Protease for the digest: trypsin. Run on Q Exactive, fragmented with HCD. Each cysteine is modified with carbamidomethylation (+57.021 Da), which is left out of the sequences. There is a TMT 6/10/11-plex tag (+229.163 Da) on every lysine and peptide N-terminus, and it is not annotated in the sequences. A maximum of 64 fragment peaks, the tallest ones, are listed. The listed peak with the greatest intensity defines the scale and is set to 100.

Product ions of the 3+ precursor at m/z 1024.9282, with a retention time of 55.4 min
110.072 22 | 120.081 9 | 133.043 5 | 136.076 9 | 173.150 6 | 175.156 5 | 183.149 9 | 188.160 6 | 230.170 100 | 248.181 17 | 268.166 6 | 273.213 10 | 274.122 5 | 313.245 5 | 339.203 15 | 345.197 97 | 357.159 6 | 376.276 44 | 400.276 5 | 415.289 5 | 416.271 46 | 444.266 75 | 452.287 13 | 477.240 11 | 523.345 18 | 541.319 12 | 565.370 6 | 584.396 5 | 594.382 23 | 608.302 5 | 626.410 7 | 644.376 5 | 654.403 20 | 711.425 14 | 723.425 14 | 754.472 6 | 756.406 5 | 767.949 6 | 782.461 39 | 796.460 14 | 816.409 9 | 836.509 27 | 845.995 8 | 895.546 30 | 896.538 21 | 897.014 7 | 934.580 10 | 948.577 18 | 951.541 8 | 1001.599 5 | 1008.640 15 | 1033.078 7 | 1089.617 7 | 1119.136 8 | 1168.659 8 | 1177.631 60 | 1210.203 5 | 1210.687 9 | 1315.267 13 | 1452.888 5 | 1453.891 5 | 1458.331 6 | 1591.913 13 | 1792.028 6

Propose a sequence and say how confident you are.
DVPIGAIICITVGKPEDIEAFK
Probability correct: 0.99

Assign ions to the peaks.
120.081 → F immonium
133.043 → C(cam) immonium
230.170 → whole tag
268.166 → int PIG
274.122 → int IC
339.203 → int PIGA
345.197 → b1
376.276 → y1
415.289 → int GK
416.271 → a2
444.266 → b2
452.287 → int PIGAI
523.345 → y2
541.319 → b3
565.370 → int PIGAII
594.382 → y3
626.410 → a4
654.403 → b4
711.425 → b5
723.425 → y4
754.472 → a6
767.949 → y9++
782.461 → b6
796.460 → y10++
836.509 → y5
845.995 → y11++
895.546 → b7
948.577 → b14++
951.541 → y6
1033.078 → y14++
1089.617 → y15++
1119.136 → b17++
1168.659 → b9
1177.631 → y8
1315.267 → y20++
1591.913 → y10
1792.028 → y12